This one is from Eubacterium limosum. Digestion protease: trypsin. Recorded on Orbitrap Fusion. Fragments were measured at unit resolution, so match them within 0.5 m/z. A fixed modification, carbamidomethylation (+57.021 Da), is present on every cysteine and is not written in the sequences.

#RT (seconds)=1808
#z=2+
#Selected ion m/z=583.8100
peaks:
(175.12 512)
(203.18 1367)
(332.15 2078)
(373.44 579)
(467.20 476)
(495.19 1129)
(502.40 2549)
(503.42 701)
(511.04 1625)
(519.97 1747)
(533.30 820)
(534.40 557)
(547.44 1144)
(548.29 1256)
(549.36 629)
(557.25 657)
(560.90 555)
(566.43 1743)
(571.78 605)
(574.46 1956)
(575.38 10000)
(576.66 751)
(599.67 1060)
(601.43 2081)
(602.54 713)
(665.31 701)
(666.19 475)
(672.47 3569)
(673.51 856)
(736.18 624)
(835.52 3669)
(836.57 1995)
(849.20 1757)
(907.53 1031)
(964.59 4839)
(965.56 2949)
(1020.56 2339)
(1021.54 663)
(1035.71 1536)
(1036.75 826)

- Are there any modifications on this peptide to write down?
  No modification to report.

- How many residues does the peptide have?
  Its length is 10 residues.

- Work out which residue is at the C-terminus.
  K, that is, lysine.

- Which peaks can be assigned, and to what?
  373.44 → y3 +LIK
502.40 → y4 +E
601.43 → y5 +V
672.47 → y6 +A
835.52 → y7 +Y
964.59 → y8 +E
1035.71 → y9 +A
203.18 → b2 +MA
332.15 → b3 +E
495.19 → b4 +Y
665.31 → b6 +AV
907.53 → b8 +EL
1020.56 → b9 +I
548.29 → b5-H2O
175.12 → a2
467.20 → a4
503.42 → y4 isotope
602.54 → y5 isotope
673.51 → y6 isotope
836.57 → y7 isotope
965.56 → y8 isotope
1021.54 → b9 isotope
1036.75 → y9 isotope

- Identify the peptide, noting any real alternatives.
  {"MAEYAVELIK": "almost certain, 99%"}

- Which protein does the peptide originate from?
  Glutamine--tRNA ligase (PTZ04_07340, A0ABT5UMG4), residues 107 to 116; the same sequence is also encoded elsewhere (other genes: 2).

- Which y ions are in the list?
  y3, y4, y5, y6, y7, y8 and y9.

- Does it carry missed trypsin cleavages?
  None present.